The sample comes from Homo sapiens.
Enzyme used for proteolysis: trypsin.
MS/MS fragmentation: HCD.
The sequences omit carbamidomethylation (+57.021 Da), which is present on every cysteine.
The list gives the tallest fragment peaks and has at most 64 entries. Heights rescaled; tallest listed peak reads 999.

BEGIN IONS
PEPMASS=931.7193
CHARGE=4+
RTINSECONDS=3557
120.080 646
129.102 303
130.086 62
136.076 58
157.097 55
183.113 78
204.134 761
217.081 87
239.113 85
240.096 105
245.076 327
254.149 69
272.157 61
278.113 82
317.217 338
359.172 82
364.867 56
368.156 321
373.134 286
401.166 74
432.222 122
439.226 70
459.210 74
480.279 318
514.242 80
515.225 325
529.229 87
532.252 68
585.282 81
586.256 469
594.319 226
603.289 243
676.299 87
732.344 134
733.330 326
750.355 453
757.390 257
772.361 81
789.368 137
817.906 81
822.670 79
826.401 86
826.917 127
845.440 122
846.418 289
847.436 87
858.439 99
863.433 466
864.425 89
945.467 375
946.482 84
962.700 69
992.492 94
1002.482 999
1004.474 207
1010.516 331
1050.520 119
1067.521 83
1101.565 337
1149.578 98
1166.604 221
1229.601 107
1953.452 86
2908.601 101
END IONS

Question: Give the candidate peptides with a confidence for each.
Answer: QQQFAFLFGVDEQLLSALVMGATGAVGSTYNYLGK (firm)

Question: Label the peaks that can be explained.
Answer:
| m/z | ion |
|---|---|
| 204.134 | y2 |
| 317.217 | y3 |
| 480.279 | y4 |
| 594.319 | y5 |
| 757.390 | y6 |
| 858.439 | y7 |
| 945.467 | y8 |
| 1002.482 | y9 |
| 1101.565 | y10 |
| 1229.601 | y12 |
| 532.252 | b4 |
| 603.289 | b5 |
| 750.355 | b6 |
| 863.433 | b7 |
| 1010.516 | b8 |
| 1067.521 | b9 |
| 1166.604 | b10 |
| 129.102 | y1-H2O |
| 130.086 | y1-NH3 |
| 239.113 | b2-H2O |
| 240.096 | b2-NH3 |
| 368.156 | b3-NH3 |
| 514.242 | b4-H2O |
| 515.225 | b4-NH3 |
| 585.282 | b5-H2O |
| 586.256 | b5-NH3 |
| 732.344 | b6-H2O |
| 733.330 | b6-NH3 |
| 845.440 | b7-H2O |
| 846.418 | b7-NH3 |
| 992.492 | b8-H2O |
| 1050.520 | b9-NH3 |
| 1149.578 | b10-NH3 |
| 157.097 | int(GV) |
| 217.081 | int(DE-CO) |
| 245.076 | int(DE) |
| 278.113 | int(YN) |
| 359.172 | int(VMGA) |
| 373.134 | int(DEQ) |
| 401.166 | int(GVDE) |
| 120.080 | imm F |
| 136.076 | imm Y |

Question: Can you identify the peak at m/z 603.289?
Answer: The ion observed at m/z 603.289 is b5. It represents the first 5 residues (QQQFA), charge 1+.

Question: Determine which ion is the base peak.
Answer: The m/z 1002.482 peak is y9, meaning the last 9 residues (GSTYNYLGK), charge 1+.